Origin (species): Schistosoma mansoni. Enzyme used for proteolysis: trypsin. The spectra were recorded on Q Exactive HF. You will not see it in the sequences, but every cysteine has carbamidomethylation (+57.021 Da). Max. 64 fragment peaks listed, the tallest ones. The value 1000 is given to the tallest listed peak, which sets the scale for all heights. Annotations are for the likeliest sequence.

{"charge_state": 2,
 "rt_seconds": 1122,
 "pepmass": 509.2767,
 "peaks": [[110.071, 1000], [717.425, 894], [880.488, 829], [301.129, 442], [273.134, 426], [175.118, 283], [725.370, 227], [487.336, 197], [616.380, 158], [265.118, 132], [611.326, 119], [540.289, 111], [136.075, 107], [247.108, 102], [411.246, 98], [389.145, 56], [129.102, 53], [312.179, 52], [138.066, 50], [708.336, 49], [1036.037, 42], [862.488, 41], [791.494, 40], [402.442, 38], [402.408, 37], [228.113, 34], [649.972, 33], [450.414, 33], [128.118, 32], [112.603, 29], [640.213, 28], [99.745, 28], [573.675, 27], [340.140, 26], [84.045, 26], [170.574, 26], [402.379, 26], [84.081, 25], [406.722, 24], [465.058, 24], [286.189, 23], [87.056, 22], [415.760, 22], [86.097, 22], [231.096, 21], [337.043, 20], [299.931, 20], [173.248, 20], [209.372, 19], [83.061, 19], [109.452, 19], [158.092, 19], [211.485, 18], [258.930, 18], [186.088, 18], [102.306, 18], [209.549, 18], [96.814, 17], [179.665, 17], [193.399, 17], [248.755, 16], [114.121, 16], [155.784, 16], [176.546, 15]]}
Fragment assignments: 175.12 y1, 487.34 y4, 616.38 y5, 717.43 y6, 880.49 y7, 301.13 b2, 158.09 y1-NH3, 286.19 y2-NH3, 273.13 a2, 231.10 int. TE, 247.11 int. YT-H2O, 265.12 int. YT, 84.05 Imm-E-H2O, 84.08 Imm-K-NH3, 86.10 Imm-L/I, 110.07 Imm-H, 136.08 Imm-Y
Proposed peptide: HYTEAIKR
Posterior probability: 0.99
Other possibilities: none
Calculated mass: 1016.5403 Da
Mass error: -1.5 ppm
Bond coverage: 5 of 7
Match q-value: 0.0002
Residues the ladder does not order: A5-K7
Likely also present: EYNAEVHR (2+), giving 312.18 y2, 411.25 y3, 540.29 y4, 611.33 y5, 725.37 y6